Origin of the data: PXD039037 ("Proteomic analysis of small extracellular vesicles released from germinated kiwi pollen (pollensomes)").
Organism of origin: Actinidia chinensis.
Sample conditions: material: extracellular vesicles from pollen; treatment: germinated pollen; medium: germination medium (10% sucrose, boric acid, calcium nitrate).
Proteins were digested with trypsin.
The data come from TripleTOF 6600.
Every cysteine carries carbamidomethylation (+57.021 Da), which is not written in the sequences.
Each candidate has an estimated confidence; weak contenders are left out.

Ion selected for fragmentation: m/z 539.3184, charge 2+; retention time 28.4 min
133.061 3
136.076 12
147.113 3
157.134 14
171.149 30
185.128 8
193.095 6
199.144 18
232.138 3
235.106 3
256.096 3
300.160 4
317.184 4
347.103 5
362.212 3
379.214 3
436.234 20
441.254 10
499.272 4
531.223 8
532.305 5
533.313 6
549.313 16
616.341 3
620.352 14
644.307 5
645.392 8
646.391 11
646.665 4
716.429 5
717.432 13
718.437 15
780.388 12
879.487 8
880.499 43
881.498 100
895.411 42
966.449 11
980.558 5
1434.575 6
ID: VVYALSQGLK
Est. probability: 0.99
Calculated mass: 1076.6230 Da
Error: -0.7 ppm
Share of listed intensity explained: 19%
Bond coverage: 5 of 9
Protein: Triosephosphate isomerase, cytosolic (CEY00_Acc01635, A0A2R6RWY2)
Identified fragments:
133.061 3 ?
136.076 12 Imm-Y
147.113 3 y1
157.134 14 ?
171.149 30 a2
185.128 8 ?
193.095 6 ?
199.144 18 b2
232.138 3 ?
235.106 3 ?
256.096 3 ?
300.160 4 ?
317.184 4 ?
347.103 5 ?
362.212 3 b3
379.214 3 ?
436.234 20 ?
441.254 10 ?
499.272 4 ?
531.223 8 ?
532.305 5 y5
533.313 6 ?
549.313 16 ?
616.341 3 ?
620.352 14 ?
644.307 5 ?
645.392 8 y6
646.391 11 ?
646.665 4 ?
716.429 5 y7
717.432 13 ?
718.437 15 ?
780.388 12 ?
879.487 8 y8
880.499 43 ?
881.498 100 ?
895.411 42 ?
966.449 11 ?
980.558 5 ?
1434.575 6 ?